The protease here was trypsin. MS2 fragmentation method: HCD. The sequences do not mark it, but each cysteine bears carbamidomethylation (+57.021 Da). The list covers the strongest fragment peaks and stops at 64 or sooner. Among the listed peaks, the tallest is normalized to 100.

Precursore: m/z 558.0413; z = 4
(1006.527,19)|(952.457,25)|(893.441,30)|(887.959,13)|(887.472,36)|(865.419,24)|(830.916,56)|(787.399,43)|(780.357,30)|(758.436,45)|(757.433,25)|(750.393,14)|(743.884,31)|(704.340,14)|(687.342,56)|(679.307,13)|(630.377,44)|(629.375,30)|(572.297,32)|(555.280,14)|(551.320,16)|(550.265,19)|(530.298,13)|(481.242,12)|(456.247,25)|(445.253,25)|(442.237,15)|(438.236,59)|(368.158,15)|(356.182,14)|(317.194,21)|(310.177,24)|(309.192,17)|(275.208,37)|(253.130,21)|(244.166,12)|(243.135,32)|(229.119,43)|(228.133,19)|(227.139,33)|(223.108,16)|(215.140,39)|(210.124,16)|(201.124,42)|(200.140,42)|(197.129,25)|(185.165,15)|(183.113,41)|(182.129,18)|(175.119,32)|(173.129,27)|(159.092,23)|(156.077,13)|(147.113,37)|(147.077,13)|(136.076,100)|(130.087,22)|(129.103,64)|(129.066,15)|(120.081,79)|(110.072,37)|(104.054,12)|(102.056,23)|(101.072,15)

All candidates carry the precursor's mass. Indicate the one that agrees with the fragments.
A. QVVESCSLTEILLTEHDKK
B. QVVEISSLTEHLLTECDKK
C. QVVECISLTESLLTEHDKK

B, which is QVVEISSLTEHLLTECDKK.

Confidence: firm, 99%
Fragment annotation: 101.07 (a1), 102.06 (immonium E), 110.07 (immonium H), 129.10 (y1-H2O), 130.09 (y1-NH3), 147.11 (y1), 200.14 (a2), 210.12 (b2-H2O), 228.13 (b2), 275.21 (y2), 309.19 (b3-H2O), 310.18 (b3-NH3), 368.16 (internal TEH), 438.24 (b4-H2O), 456.25 (b4), 481.24 (internal LTEH), 550.27 (y4), 551.32 (b5-H2O), 572.30 (y9++), 679.31 (y5), 687.34 (y11++), 743.88 (y12++), 780.36 (y6), 787.40 (y13++), 830.92 (y14++), 893.44 (y7), 1006.53 (y8)